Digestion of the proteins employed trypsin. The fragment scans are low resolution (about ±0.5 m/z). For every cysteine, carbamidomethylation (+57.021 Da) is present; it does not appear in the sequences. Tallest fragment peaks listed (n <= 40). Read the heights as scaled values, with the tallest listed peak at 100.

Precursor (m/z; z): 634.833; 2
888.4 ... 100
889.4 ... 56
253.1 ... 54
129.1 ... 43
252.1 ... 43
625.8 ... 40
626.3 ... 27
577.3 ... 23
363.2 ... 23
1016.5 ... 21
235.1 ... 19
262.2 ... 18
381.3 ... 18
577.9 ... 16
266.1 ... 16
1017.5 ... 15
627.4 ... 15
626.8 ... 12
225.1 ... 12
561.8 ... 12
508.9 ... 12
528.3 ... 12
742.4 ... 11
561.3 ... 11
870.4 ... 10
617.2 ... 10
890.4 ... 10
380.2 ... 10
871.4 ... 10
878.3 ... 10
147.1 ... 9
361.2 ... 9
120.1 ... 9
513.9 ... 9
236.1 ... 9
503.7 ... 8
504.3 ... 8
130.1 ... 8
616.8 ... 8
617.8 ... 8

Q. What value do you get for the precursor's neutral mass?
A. M = (m/z − 1.00728) × 2 = 1267.651 Da.

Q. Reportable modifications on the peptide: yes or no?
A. No reportable modification.

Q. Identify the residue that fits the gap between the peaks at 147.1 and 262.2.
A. A residue mass of 115.0, that of aspartate (D), matches the observed gap of 115.1.

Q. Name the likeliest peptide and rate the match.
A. DHKPSNTKVDK, confident

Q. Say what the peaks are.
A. 129.1: y1-H2O; 147.1: y1; 225.1: a2; 235.1: b2-H2O; 253.1: b2; 262.2: y2; 361.2: y3; 363.2: b3-H2O; 381.3: b3; 504.3: b9++; 508.9: y9++; 561.8: b10++; 577.3: y10++; 625.8: parent-H2O++; 888.4: y8; 889.4: y8 isotope; 1016.5: y9; 1017.5: y9 isotope

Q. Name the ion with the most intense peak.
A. That's y8 at m/z 888.4, in other words the last 8 residues (PSNTKVDK), charge 1+.

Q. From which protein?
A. Immunoglobulin heavy constant gamma 2 (IGHG2, P01859), residues 86 to 96; the same sequence is also encoded elsewhere (other genes: 1).

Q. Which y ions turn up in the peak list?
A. y1, y2, y3, y8, y9 and y10.